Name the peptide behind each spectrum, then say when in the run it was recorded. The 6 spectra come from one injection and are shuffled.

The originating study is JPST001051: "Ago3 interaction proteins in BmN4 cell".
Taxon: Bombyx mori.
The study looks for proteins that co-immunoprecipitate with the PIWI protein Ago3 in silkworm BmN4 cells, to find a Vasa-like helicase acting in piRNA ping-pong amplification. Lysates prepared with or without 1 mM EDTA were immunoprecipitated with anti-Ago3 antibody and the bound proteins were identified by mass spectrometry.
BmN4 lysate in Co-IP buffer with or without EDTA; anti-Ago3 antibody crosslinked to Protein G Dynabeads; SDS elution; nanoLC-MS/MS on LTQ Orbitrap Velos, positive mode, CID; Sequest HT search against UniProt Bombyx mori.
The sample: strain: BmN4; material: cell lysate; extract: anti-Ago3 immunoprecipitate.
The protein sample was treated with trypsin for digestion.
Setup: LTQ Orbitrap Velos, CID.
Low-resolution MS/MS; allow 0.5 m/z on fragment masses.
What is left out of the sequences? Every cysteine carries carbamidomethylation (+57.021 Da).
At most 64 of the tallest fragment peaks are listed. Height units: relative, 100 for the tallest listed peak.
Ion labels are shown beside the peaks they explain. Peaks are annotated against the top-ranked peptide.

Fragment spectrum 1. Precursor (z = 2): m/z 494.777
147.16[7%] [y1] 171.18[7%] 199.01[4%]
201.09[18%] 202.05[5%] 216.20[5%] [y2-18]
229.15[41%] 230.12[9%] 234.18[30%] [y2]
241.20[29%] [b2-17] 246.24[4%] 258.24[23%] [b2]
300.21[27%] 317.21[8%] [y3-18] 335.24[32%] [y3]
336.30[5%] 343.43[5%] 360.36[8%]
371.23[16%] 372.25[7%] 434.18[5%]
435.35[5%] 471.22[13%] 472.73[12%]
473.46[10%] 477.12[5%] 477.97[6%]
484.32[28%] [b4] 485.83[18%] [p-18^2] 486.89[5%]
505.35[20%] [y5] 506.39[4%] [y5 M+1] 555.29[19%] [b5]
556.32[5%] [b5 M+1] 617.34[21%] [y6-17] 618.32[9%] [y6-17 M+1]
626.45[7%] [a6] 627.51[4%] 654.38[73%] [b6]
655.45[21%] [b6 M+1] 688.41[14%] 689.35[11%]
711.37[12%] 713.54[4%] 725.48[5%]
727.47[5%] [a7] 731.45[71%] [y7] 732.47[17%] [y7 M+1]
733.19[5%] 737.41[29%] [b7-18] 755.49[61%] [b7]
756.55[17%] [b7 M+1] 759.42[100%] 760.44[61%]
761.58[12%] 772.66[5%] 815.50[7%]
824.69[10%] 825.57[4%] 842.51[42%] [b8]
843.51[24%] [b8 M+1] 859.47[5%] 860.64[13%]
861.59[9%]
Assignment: TRPEAVTSK
Reliability: 0.99
Retention time: 6.0 min

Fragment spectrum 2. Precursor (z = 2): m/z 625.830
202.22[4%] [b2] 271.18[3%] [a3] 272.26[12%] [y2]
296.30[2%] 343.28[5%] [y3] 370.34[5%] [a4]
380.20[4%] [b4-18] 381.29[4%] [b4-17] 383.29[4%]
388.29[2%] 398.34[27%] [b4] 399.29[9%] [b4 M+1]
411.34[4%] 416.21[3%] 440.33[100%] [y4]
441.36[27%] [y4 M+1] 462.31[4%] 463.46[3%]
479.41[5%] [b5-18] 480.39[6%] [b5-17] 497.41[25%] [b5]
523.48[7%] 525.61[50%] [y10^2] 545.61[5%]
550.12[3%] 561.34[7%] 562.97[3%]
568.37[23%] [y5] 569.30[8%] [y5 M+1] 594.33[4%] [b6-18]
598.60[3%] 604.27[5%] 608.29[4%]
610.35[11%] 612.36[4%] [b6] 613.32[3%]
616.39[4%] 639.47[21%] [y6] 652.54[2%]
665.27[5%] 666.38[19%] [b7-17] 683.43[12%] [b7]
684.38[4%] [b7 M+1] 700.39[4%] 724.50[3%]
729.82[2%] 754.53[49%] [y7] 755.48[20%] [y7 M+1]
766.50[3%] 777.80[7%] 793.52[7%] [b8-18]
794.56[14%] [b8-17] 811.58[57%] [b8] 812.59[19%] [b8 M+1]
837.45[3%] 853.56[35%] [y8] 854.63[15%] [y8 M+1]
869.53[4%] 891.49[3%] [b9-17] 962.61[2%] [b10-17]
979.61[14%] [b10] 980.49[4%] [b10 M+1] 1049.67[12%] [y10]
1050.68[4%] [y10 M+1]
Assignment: SNPVVDAQPAPR
Reliability: 0.99
Retention time: 9.2 min

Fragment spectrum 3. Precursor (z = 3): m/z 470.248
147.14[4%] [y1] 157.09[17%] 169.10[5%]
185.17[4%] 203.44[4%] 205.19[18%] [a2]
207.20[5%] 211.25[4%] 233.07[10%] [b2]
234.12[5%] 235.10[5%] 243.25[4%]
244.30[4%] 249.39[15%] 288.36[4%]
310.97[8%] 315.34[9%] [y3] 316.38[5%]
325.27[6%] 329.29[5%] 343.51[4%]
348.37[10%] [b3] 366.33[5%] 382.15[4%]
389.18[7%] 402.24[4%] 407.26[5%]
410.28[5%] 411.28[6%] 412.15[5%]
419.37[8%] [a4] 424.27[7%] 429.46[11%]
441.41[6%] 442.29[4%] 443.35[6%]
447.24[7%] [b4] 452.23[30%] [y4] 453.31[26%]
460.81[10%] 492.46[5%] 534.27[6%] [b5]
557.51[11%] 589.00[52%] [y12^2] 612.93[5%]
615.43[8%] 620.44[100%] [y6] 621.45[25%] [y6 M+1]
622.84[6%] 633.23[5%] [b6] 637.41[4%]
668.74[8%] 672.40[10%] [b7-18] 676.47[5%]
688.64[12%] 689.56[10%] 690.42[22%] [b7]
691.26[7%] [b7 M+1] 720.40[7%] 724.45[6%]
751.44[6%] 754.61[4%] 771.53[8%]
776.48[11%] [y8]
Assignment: TMDVSVGVPAHPAK
Reliability: 0.99
Retention time: 11.4 min

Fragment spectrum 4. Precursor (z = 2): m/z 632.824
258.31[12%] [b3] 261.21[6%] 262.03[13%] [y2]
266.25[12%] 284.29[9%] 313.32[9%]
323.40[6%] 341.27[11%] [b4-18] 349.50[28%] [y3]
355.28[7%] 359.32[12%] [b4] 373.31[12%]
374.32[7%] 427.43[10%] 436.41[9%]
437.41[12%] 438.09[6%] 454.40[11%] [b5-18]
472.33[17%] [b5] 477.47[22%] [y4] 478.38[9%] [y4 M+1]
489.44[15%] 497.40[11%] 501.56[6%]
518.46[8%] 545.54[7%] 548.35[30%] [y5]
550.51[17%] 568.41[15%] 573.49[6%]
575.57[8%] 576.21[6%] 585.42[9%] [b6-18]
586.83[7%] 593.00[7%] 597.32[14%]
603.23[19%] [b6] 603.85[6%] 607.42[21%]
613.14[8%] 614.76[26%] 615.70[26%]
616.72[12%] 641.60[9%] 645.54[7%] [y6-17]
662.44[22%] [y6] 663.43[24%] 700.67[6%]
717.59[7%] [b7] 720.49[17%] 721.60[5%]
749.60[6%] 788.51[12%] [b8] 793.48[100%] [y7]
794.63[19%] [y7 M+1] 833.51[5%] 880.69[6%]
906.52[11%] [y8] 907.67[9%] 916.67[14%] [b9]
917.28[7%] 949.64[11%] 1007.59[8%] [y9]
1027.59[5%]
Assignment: VASTLMNAQSSR
Reliability: 0.99
Retention time: 9.8 min

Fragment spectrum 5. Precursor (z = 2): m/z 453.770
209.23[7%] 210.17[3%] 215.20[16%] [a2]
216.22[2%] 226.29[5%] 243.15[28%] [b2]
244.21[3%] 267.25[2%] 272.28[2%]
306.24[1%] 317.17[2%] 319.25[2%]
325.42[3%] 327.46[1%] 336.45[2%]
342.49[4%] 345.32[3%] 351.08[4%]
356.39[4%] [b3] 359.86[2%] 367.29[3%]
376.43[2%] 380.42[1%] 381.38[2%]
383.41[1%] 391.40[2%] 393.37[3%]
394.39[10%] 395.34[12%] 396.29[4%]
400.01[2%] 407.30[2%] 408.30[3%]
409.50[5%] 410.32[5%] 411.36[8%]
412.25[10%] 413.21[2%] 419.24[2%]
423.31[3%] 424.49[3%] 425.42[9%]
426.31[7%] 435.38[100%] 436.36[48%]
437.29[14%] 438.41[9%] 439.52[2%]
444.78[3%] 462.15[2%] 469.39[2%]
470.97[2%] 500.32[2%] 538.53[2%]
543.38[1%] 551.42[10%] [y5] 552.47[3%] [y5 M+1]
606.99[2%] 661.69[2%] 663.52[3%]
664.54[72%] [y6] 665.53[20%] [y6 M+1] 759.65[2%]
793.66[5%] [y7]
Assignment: LELISGFK
Reliability: 0.98
Retention time: 16.5 min

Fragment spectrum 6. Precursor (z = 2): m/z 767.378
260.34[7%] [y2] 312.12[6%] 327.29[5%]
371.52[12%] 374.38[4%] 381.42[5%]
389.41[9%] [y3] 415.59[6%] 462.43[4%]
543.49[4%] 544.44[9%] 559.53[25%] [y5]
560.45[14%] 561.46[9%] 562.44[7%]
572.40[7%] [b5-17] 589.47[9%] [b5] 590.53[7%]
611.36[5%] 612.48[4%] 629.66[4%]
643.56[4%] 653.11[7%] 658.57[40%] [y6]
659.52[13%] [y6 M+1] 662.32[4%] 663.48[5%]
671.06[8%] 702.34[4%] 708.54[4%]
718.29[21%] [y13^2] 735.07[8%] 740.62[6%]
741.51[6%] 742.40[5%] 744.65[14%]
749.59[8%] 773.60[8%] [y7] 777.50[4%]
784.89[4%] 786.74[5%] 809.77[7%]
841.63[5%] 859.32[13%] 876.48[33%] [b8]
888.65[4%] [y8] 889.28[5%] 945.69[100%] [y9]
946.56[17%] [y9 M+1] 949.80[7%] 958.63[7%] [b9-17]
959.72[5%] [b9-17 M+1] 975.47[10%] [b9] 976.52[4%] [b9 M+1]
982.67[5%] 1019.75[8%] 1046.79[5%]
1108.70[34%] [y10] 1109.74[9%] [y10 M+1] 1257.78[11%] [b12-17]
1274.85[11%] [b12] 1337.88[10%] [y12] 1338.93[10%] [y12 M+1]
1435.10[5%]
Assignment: VPDNYGDDVGLELK
Reliability: 0.99
Retention time: 14.2 min